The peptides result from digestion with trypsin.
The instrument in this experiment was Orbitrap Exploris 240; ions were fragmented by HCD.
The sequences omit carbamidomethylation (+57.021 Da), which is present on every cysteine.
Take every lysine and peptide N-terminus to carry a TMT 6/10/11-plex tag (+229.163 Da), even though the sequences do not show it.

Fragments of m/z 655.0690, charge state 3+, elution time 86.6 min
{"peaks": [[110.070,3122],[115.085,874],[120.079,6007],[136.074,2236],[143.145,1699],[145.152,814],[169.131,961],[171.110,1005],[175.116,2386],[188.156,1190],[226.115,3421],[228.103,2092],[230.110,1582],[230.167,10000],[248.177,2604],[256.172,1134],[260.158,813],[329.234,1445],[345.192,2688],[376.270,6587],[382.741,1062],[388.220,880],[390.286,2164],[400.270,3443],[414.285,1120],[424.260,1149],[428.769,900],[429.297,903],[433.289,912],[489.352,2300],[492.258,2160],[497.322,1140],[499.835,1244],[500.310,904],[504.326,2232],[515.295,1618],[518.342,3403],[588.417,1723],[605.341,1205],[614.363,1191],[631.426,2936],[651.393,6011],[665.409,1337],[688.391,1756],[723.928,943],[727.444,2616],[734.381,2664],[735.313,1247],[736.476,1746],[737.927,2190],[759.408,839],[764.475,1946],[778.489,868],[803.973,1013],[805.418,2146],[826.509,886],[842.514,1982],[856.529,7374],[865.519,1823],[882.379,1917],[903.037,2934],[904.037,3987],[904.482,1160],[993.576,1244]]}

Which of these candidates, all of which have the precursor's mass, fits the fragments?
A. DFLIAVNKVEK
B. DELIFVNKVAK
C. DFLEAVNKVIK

C; DFLEAVNKVIK. Compare the matched b and y ions: 5 for A, 2 for B and 12 for C.

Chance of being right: 99%
Fragment matches: 120.079 [imm. F]; 230.167 [whole tag]; 345.192 [b1]; 376.270 [y1]; 489.352 [y2]; 492.258 [b2]; 588.417 [y3]; 605.341 [b3]; 688.391 [b8²⁺]; 734.381 [b4]; 736.476 [y9²⁺]; 737.927 [b9²⁺]; 805.418 [b5]; 904.482 [b6]